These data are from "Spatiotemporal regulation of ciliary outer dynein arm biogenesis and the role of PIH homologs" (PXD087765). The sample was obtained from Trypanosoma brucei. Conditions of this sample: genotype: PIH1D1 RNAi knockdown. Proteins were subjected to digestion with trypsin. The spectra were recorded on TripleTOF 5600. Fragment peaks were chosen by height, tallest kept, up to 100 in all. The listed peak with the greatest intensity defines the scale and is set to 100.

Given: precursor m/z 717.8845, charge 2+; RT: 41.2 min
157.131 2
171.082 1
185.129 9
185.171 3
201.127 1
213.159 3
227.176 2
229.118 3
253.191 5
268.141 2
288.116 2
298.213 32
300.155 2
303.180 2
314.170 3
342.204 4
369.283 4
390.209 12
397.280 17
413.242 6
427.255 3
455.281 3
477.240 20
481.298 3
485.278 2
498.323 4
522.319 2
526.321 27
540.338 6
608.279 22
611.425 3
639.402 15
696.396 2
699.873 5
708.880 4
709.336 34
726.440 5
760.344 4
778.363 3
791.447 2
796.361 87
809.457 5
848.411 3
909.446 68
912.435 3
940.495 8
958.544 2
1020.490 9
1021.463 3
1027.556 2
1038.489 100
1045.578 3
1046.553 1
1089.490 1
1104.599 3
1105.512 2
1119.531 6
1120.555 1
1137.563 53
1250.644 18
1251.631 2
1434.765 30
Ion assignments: 157.131: a2, 185.129: b2, 201.127: int. LS, 213.159: int. LV, 227.176: int. LL, 229.118: int. VE, 298.213: b3, 303.180: y2, 342.204: int. LVE, 369.283: a4, 390.209: y3, 397.280: b4, 455.281: int. LLVE, 477.240: y4, 498.323: a5, 526.321: b5, 608.279: y5, 639.402: b6, 708.880: prec-H2O(2+), 709.336: y6, 726.440: b7, 778.363: y7-H2O, 796.361: y7, 809.457: b8-H2O, 909.446: y8, 940.495: b9-H2O, 958.544: b9, 1020.490: y9-H2O, 1021.463: y9-NH3, 1027.556: b10-H2O, 1038.489: y9, 1045.578: b10, 1119.531: y10-H2O, 1120.555: y10-NH3, 1137.563: y10, 1250.644: y11, 1251.631: y11 isotope, 1434.765: prec
Match: ALLVELSTMSSQR, almost certain, 99%
PTMs: none; Calculated mass: 1433.7548 Da; Error: -0.3 ppm; Explained intensity: 90%; Backbone bonds with an ion: 10 of 12; Protein match: RNA-binding protein, putative (Tb09.160.5020, Q38EQ1); Residues: 67-79; Order not shown by the fragments: A1-L2, Q12-R13